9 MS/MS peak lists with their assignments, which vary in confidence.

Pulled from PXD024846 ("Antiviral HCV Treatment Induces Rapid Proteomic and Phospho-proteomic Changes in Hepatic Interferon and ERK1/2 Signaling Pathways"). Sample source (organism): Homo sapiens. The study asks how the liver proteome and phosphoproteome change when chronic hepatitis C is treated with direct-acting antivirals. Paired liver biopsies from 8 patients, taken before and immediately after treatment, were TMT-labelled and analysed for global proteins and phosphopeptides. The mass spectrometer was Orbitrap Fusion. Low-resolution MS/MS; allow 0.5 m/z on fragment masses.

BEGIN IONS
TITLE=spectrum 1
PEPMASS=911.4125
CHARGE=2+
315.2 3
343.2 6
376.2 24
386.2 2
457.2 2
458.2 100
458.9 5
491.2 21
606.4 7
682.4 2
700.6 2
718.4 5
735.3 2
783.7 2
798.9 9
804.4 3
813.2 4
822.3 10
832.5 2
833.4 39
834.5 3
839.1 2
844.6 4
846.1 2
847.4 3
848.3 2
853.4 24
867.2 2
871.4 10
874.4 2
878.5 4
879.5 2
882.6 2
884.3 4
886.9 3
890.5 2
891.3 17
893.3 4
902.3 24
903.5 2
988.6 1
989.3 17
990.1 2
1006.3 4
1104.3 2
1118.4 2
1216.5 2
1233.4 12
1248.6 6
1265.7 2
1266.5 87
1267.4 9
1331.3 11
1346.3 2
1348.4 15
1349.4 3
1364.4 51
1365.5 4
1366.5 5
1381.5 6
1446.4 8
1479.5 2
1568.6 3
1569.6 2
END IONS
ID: (tmt)-LDPYDS(ph)SEDDK(tmt)
How sure: tentative
Alternatives: (tmt)-LDPYDSS(ph)EDDK(tmt) - tentative
Peak identities (first sequence): 376.2 (y1), 491.2 (y2), 606.4 (y3), 735.3 (y4), 822.3 (y5), 989.3 (y6), 1267.4 (y8), 1364.4 (y9), 1479.5 (y10), 343.2 (b1), 458.2 (b2), 718.4 (b4), 833.4 (b5), 1216.5 (b8), 1331.3 (b9), 1446.4 (b10), 804.4 (y5-18), 891.3 (y6-98), 1006.3 (y7-98), 1266.5 (y9-98), 1381.5 (y10-98), 1118.4 (b8-98), 1233.4 (b9-98), 1348.4 (b10-98), 315.2 (a1), 834.5 (b5 isotope), 1349.4 (b10-98 isotope), 1365.5 (y9 isotope)

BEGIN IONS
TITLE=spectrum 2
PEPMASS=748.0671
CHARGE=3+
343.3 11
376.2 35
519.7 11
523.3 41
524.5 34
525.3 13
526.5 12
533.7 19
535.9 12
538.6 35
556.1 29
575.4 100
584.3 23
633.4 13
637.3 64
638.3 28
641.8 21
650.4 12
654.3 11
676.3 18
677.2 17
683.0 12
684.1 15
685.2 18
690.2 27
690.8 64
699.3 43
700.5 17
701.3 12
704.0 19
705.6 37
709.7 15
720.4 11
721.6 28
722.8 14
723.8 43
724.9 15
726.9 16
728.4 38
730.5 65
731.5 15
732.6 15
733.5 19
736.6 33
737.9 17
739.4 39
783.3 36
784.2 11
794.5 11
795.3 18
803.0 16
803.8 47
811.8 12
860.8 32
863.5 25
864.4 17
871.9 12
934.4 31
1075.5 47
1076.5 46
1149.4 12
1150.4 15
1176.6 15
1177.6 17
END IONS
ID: (tmt)-RS(ph)TEPSVTPDLLNFK(tmt)
How sure: fair
Alternatives: (tmt)-RST(ph)EPSVTPDLLNFK(tmt) - speculative
Peak identities (first sequence): 376.2 (y1), 523.3 (y2), 637.3 (y3), 863.5 (y5), 1075.5 (y7), 538.6 (y7^2), 1176.6 (y8), 730.5 (y11^2), 654.3 (b3), 783.3 (b4), 533.7 (b7^2), 584.3 (b8^2), 690.8 (b10^2), 803.8 (b12^2), 860.8 (b13^2), 934.4 (b14^2), 343.3 (b4-98^2), 575.4 (b8-18^2), 737.9 (b11-18^2), 784.2 (b4 isotope), 864.4 (y5 isotope)

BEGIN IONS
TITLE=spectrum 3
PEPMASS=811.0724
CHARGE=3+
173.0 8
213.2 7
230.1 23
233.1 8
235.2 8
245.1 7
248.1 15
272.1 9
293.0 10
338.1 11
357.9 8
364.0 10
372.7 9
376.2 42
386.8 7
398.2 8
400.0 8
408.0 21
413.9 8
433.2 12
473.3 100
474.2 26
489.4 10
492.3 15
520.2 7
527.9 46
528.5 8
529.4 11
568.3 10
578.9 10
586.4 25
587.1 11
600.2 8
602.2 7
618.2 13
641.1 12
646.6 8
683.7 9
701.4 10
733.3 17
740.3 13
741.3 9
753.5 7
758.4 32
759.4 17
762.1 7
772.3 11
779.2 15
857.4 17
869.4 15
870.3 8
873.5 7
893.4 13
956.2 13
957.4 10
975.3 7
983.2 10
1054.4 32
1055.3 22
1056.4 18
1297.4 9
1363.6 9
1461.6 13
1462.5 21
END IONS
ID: (tmt)-ST(ph)LEENAYEDIVGDLPK(tmt)
How sure: tentative
Alternatives: (tmt)-S(ph)TLEENAYEDIVGDLPK(tmt) - tentative
Peak identities (first sequence): 376.2 (y1), 473.3 (y2), 586.4 (y3), 701.4 (y4), 758.4 (y5), 740.3 (b4), 869.4 (b5), 983.2 (b6), 492.3 (b6^2), 1054.4 (b7), 527.9 (b7^2), 1461.6 (b10), 568.3 (y3-18), 600.2 (b8-18^2), 1363.6 (b10-98), 474.2 (y2 isotope), 759.4 (y5 isotope), 870.3 (b5 isotope), 1055.3 (b7 isotope)

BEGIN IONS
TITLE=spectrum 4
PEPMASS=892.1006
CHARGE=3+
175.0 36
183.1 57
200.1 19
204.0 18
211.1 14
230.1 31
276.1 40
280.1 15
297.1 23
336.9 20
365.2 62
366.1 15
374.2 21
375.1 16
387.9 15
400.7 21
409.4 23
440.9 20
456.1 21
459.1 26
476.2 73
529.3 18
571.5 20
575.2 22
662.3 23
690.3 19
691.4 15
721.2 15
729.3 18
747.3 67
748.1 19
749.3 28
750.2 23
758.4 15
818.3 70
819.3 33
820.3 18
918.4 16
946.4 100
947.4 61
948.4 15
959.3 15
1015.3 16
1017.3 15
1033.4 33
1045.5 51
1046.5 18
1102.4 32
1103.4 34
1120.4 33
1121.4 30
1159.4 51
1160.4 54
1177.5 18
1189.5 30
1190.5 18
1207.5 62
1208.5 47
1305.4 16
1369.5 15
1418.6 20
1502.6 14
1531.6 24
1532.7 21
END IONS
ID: (tmt)-ASASGSGAQVGGPISSGSS(ph)ASSVTVTR
How sure: tentative
Alternatives: (tmt)-ASASGSGAQVGGPISSGS(ph)SASSVTVTR - speculative; (tmt)-ASASGSGAQVGGPIS(ph)SGSSASSVTVTR - speculative; (tmt)-ASASGSGAQVGGPISS(ph)GSSASSVTVTR - speculative
Peak identities (first sequence): 175.0 (y1), 276.1 (y2), 375.1 (y3), 476.2 (y4), 662.3 (y6), 749.3 (y7), 820.3 (y8), 1305.4 (y13), 1418.6 (y14), 758.4 (y15^2), 459.1 (b3), 230.1 (b3^2), 690.3 (b6), 747.3 (b7), 374.2 (b7^2), 818.3 (b8), 946.4 (b9), 1045.5 (b10), 1102.4 (b11), 1159.4 (b12), 1369.5 (b14), 1033.4 (y11-98), 1120.4 (y12-98), 1207.5 (y13-98), 1531.6 (y17-98), 918.4 (a9), 575.2 (y5 or a5), 729.3 (b15^2 or b7-18), 748.1 (b7 isotope), 819.3 (b8 isotope), 947.4 (b9 isotope), 1046.5 (b10 isotope), 1208.5 (y13-98 isotope), 1532.7 (y17-98 isotope)

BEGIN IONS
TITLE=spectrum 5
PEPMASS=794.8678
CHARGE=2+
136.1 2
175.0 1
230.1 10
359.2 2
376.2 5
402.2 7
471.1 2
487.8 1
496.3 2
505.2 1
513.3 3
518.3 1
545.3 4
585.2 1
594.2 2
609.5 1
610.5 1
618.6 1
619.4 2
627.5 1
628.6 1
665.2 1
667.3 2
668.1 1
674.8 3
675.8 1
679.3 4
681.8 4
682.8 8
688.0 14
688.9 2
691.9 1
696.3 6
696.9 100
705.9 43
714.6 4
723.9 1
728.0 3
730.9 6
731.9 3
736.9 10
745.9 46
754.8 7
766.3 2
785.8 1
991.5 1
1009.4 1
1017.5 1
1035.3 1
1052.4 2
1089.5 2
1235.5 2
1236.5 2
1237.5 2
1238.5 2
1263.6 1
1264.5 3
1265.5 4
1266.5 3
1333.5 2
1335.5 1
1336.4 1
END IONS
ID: (tmt)-GDS(ph)RSPS(ph)HK(tmt)
How sure: tentative
Alternatives: (tmt)-GDSRS(ph)PS(ph)HK(tmt) - speculative; (tmt)-GDS(ph)RS(ph)PSHK(tmt) - speculative
Peak identities (first sequence): 376.2 (y1), 513.3 (y2), 594.2 (y7^2), 402.2 (b2), 679.3 (y4-98), 766.3 (y5-98), 1089.5 (y7-98), 545.3 (y7-98^2), 471.1 (b3-98), 745.9 (p-98^2)

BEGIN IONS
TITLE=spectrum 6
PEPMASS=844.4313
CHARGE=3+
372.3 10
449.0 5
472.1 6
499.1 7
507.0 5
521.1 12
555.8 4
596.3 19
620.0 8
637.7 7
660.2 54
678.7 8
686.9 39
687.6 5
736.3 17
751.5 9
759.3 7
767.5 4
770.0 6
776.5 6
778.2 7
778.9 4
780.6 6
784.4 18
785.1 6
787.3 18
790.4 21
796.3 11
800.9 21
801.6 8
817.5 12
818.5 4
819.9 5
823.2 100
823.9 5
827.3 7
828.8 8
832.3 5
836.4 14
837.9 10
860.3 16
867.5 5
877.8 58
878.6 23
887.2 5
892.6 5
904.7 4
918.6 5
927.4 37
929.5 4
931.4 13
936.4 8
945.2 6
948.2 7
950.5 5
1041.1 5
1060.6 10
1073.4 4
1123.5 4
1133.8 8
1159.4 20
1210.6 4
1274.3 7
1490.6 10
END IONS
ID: (tmt)-K(tmt)SS(ph)TVSEDVEATVPM(ox)LQR
How sure: tentative
Alternatives: (tmt)-K(tmt)S(ph)STVSEDVEATVPM(ox)LQR - speculative; (tmt)-K(tmt)SST(ph)VSEDVEATVPM(ox)LQR - speculative
Peak identities (first sequence): 660.2 (y5), 759.3 (y6), 860.3 (y7), 931.4 (y8), 1060.6 (y9), 1159.4 (y10), 1490.6 (y13), 929.5 (y16^2), 521.1 (b5^2), 686.9 (b8^2), 736.3 (b9^2), 800.9 (b10^2), 836.4 (b11^2), 823.2 (b3-18), 372.3 (b3-98^2), 687.6 (b9-98^2), 787.3 (b11-98^2), 837.9 (b12-98^2), 877.8 (b12-18^2), 927.4 (b13-18^2), 936.4 (b13^2 or b14-98^2)

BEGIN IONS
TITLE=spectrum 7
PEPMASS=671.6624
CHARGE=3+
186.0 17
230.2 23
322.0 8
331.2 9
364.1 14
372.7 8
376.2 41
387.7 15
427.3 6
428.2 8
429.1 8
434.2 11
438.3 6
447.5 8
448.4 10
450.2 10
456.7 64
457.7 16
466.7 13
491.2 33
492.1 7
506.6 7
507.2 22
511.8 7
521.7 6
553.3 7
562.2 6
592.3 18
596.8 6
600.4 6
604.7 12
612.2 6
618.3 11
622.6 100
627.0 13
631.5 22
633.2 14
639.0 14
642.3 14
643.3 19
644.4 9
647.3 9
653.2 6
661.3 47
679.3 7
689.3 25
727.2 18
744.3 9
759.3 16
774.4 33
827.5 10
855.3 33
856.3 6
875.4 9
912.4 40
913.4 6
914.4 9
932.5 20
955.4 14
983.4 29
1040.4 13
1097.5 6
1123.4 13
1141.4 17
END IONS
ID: (tmt)-GYGYGQGAGTLS(ph)TDK(tmt)
How sure: good
Calculated monoisotopic mass: 2011.9658 Da; Intensity explained: 57%; Cleavages seen: 12 of 14
Peak identities: 376.2 (y1), 491.2 (y2), 592.3 (y3), 759.3 (y4), 450.2 (b2), 507.2 (b3), 727.2 (b5), 364.1 (b5^2), 855.3 (b6), 912.4 (b7), 456.7 (b7^2), 983.4 (b8), 1040.4 (b9), 1141.4 (b10), 661.3 (y4-98), 331.2 (y4-98^2), 774.4 (y5-98), 387.7 (y5-98^2), 875.4 (y6-98), 955.4 (y6-18), 438.3 (y6-98^2), 932.5 (y7-98), 466.7 (y7-98^2), 511.8 (b9-18^2), 1123.4 (b10-18), 562.2 (b10-18^2), 642.3 (a4), 639.0 (p-98^3), 856.3 (b6 isotope), 913.4 (b7 isotope)

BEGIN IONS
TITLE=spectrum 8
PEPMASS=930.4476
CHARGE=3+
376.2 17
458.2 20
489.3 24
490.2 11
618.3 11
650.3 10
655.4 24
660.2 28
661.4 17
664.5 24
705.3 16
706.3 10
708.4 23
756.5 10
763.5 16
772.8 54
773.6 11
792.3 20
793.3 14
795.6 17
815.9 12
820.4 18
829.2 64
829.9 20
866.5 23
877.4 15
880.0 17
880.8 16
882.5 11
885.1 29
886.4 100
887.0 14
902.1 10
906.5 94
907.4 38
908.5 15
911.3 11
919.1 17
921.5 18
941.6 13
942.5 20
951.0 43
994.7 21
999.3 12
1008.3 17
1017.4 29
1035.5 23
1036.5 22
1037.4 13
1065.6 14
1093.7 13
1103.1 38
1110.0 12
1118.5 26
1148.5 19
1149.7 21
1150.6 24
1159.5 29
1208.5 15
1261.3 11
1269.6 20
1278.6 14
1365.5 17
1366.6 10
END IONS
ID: (tmt)-LDSDFNISSHS(ph)ELENSSELK(tmt)
How sure: speculative
Alternatives: (tmt)-LDSDFNISS(ph)HSELENSSELK(tmt) - speculative; (tmt)-LDSDFNIS(ph)SHSELENSSELK(tmt) - speculative
Peak identities (first sequence): 376.2 (y1), 489.3 (y2), 618.3 (y3), 705.3 (y4), 792.3 (y5), 906.5 (y6), 1035.5 (y7), 1148.5 (y8), 1065.6 (y16^2), 458.2 (b2), 660.2 (b4), 921.5 (b6), 1208.5 (b9), 942.5 (b14^2), 999.3 (b15^2), 886.4 (y14-98^2), 772.8 (b12-98^2), 829.2 (b13-98^2 or y13-98^2), 1017.4 (b7-17 or y7-18), 907.4 (y6 isotope)

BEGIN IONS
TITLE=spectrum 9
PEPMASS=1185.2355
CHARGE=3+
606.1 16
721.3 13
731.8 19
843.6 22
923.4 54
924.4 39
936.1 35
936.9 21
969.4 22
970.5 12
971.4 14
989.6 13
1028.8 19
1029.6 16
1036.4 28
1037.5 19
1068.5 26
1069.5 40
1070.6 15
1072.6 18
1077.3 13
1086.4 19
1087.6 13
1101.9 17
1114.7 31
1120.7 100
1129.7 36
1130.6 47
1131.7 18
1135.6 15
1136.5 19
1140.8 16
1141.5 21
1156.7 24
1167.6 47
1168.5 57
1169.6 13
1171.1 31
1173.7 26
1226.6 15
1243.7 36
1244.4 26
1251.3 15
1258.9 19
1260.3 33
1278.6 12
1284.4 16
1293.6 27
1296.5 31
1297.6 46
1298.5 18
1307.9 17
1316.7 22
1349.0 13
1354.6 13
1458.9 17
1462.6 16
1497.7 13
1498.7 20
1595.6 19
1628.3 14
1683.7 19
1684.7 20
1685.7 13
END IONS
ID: unknown